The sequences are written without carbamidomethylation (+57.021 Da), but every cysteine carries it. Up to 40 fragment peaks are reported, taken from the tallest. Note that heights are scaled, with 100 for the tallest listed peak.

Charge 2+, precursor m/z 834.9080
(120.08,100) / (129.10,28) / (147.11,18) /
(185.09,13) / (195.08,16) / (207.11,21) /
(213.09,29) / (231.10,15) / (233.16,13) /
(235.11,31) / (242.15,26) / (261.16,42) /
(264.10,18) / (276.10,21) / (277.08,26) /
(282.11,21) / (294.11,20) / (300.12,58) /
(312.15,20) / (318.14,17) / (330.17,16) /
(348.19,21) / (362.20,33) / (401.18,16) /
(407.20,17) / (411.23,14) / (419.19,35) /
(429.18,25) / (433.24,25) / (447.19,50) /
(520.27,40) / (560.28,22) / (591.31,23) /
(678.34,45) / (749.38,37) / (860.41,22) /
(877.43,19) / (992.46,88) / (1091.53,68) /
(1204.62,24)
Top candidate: ETSFLVDQASASATNK - very strong, 99%
Modifications: none
Elemental formula: C70H113N19O28
Monoisotopic mass: 1667.8002 Da
From protein: Aminopeptidase (LOC118264921, A0A9R0CYB2)
Location: 341-356
Protein's organism: Spodoptera frugiperda
Observed mass: 1667.801 Da
Order taken from the database: E1-T2, S3-F4
Explained peaks: 147.11 y1, 261.16 y2, 362.20 y3, 433.24 y4, 520.27 y5, 591.31 y6, 678.34 y7, 749.38 y8, 877.43 y9, 992.46 y10, 1091.53 y11, 1204.62 y12, 231.10 b2, 129.10 y1-H2O, 860.41 y9-NH3, 213.09 b2-H2O, 300.12 b3-H2O, 447.19 b4-H2O, 560.28 b5-H2O, 207.11 internal SF-CO, 235.11 internal SF, 348.19 internal SFL, 120.08 Imm-F

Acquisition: Species listed for the study: Spodoptera frugiperda and Trichoplusia ni. Sample conditions: strain: Sf21; material: cells; extract: tryptic peptides, high pH reversed-phase prefractionated; method: MaxQuant Andromeda peak list, HCD FTMS. For digestion, trypsin was used. Charge deconvolution was applied to those fragments whose charge was readable.